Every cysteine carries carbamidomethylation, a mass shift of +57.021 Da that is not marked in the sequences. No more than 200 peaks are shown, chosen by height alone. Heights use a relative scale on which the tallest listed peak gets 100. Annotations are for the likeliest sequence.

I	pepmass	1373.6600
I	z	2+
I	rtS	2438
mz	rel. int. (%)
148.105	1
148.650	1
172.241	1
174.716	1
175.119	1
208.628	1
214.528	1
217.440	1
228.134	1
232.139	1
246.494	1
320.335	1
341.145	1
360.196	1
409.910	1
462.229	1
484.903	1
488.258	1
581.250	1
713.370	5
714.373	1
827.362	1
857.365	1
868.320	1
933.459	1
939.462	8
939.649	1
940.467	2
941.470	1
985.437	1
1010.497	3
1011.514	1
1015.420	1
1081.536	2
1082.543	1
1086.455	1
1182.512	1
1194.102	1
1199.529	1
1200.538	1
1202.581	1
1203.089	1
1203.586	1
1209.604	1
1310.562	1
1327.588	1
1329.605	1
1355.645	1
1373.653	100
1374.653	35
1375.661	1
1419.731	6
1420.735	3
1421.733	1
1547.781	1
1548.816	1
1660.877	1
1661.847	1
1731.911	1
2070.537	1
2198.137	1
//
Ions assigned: 175.119 [y1 +R]; 360.196 [y3 +GQ]; 488.258 [y4 +Q]; 713.370 [y7 +PGA]; 939.462 [y9 +PE]; 1010.497 [y10 +A]; 1081.536 [y11 +A]; 1209.604 [y12 +Q]; 1419.731 [y14 +PL]; 1547.781 [y15 +Q]; 1660.877 [y16 +L]; 1731.911 [y17 +A]; 1202.581 [y24++]; 228.134 [b2 +NL]; 827.362 [b8]; 1015.420 [b10 +GM]; 1086.455 [b11 +A]; 1199.529 [b12 +L]; 1327.588 [b13 +Q]; 1182.512 [b12-NH3]; 1310.562 [b13-NH3]; 1373.653 [p++]; 341.145 [int. PEN]; 714.373 [y7 M+1]; 940.467 [y9 M+1]; 941.470 [y9 M+2]; 1082.543 [y11 M+1]; 1200.538 [b12 M+1]; 1420.735 [y14 M+1]; 1421.733 [y14 M+2]
Proposed peptide: NLDPENGSGMALQPLQAAPEPGAQGQR, 99%
Modifications: none
Monoisotopic mass: 2745.3140 Da
Precursor mass error: -3.1 ppm
Share of listed intensity explained: 75%
Backbone bonds with an ion: 15 of 26
Protein match: Zinc transporter ZIP5 (SLC39A5, Q6ZMH5)
Location: 329-355
Neutral mass: 2745.305 Da
Order not fixed by the main ion series: N1-L2, P4-S8, G9-M10, P14-L15, P19-E20, P21-A23, G25-Q26

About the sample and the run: This sample is of Homo sapiens origin. Proteins were proteolysed with trypsin. Method used for fragmentation: HCD.